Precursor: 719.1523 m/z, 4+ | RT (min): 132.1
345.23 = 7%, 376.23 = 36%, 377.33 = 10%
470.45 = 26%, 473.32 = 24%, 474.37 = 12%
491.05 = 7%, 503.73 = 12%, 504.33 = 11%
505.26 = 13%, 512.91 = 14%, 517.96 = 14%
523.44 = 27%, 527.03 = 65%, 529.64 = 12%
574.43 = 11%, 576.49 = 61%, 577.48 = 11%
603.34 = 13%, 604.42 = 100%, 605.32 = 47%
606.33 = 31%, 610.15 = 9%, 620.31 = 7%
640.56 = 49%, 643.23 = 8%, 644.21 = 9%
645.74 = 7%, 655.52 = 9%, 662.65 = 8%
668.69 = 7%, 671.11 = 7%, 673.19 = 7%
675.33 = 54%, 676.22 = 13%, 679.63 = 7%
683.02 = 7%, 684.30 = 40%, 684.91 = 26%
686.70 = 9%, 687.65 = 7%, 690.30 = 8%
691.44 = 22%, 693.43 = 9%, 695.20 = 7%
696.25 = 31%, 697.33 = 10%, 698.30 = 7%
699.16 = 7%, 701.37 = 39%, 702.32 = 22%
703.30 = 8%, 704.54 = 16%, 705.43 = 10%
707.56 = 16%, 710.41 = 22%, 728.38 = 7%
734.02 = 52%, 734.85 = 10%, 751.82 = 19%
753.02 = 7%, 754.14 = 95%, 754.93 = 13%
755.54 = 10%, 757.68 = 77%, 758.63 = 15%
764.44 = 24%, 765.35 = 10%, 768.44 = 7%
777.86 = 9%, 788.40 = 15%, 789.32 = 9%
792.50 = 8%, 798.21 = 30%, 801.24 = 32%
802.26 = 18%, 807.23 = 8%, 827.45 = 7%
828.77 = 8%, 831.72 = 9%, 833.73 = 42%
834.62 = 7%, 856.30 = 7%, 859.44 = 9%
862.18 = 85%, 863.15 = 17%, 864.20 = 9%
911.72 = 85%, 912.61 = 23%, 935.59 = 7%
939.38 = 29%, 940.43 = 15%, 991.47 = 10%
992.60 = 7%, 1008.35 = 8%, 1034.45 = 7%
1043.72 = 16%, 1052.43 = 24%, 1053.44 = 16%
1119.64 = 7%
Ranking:
- [TMT6plex]-NFYGGNGIVGAQVPLGAGIALAC[Nethylmaleimide]K[TMT6plex], 0.99
Elemental formula: C125[13C]8H211N31[15N]2O35S
Precursor error: +4.4 ppm
Stretches of unproven order: N1-F2, Y3-G5, N6-G7, P14-I19
Assignments:
y1: 376.23
y2: 604.42
y3: 675.33
y4: 788.40
y5: 859.44
y12(2+): 734.02
y13(2+): 798.21
y14(2+): 833.73
y15(2+): 862.18
y16(2+): 911.72
b2: 491.05
b5: 768.44
b7: 939.38
b8: 1052.43
b12(2+): 704.54
b13(2+): 754.14
b20(2+): 1043.72
b2-H2O: 473.32
y1 iso1: 377.33
y2 iso1: 605.32
y3 iso1: 676.22
y4 iso1: 789.32
b7 iso1: 940.43
b8 iso1: 1053.44

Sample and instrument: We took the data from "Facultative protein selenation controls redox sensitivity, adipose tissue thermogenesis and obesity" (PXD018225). Sample source (organism): Mus musculus. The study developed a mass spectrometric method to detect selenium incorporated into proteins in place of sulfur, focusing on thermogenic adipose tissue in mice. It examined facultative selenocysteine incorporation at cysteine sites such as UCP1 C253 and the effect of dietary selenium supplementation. The enzyme used for digestion was trypsin. Fragment spectra were generated by CID and measured on LTQ Orbitrap Velos. Fragment masses are of low resolution, good to about 0.5 m/z.